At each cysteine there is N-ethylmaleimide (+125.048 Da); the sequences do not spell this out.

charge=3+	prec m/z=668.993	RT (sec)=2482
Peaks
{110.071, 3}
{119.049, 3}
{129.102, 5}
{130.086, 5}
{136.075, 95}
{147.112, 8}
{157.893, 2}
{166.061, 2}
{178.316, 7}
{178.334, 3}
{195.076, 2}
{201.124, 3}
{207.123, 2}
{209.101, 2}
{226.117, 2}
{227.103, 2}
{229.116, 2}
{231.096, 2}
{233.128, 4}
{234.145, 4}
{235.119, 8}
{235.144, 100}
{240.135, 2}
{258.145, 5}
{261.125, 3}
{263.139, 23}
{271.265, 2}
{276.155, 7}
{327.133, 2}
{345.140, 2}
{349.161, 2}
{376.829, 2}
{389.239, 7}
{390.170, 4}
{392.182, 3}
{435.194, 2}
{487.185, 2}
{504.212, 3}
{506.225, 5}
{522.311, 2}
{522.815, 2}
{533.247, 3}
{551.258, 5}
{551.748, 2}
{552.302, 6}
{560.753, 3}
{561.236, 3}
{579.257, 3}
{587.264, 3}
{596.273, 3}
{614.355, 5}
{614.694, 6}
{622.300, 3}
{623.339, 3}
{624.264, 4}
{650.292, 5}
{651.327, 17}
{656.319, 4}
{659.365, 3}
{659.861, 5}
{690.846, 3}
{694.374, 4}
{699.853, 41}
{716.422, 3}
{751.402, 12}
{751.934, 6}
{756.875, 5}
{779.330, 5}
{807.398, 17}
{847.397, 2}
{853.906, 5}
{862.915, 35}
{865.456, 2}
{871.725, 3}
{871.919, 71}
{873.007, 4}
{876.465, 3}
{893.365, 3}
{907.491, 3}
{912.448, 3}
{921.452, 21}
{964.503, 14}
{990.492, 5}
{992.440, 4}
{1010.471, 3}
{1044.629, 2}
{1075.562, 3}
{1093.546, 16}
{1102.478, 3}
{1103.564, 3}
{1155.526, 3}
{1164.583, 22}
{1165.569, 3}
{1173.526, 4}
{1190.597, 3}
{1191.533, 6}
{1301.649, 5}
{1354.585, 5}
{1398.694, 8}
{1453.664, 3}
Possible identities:
1. YVETNPHAEGGVGAAYIEK, 50%
2. YVETNPHAEGGVGAAYLEK, 50%
Leucine and isoleucine cannot be told apart here.
Fragment assignments under the best match: y1 147.112, y2 276.155, y3 389.239, y4 552.302, y5 623.339, y6 694.374, y7 751.402, y9 907.491, y10 964.503, y11 1093.546, y12 1164.583, y13 1301.649, y13^2 651.327, y14 1398.694, y14^2 699.853, y15^2 756.875, y16^2 807.398, y17^2 871.919, y18^2 921.452, b2 263.139, b3 392.182, b15 1453.664, y1-18 129.102, y1-17 130.086, y2-18 258.145, y14-18^2 690.846, y17-18^2 862.915, y18-18^2 912.448, a2 235.144, VE-28 internal 201.124, PH-28 internal 207.123, HA internal 209.101, VE internal 229.116, ET internal 231.096, PH internal 235.119, ETN internal 345.140, NPH internal 349.161, immonium H 110.071, immonium Y 136.075

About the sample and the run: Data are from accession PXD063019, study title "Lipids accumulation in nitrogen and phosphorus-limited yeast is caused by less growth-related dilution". The study's record names Yarrowia lipolytica and Rhodotorula toruloides. Sample details: strain: IFO0880; material: cells; method: label-free data-dependent acquisition, Orbitrap Fusion Lumos. Digested with trypsin. The experiment used HCD for fragmentation.